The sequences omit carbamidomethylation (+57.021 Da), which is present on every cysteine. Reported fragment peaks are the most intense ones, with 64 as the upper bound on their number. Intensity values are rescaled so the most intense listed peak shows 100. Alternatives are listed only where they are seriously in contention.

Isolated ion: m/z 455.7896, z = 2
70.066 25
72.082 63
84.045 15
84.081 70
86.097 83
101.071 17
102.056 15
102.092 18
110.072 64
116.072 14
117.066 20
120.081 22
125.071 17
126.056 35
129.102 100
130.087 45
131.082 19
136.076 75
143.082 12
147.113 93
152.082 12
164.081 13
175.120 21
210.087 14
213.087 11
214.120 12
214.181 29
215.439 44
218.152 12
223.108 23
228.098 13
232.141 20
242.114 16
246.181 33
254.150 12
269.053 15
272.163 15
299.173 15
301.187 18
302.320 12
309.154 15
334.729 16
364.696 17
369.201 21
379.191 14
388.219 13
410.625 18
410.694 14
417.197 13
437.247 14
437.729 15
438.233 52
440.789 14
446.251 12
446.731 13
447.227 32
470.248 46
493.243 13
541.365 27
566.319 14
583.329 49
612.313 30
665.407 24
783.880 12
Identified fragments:
70.066  P immonium
72.082  V immonium
84.045  Q-NH3 immonium
84.081  K-NH3 immonium
101.071  Q immonium
129.102  y1-H2O
130.087  y1-NH3
147.113  y1
214.120  a2
242.114  b2
246.181  y2
541.365  y5
566.319  b5
665.407  b6
Rank 1: [Delta:H(2)C(2)]-SQKPVVVK
Reliability: 85%
Alternatives: none found
Monoisotopic mass: 909.5648 Da
Bonds covered: 5 of 7
Species: Mus musculus
Order not fixed by the main ion series: S1-Q2, P4-V5

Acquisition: The sample derives from Mus musculus. Digestion protease: trypsin. Precursors were fragmented using HCD; instrument: Q Exactive HF.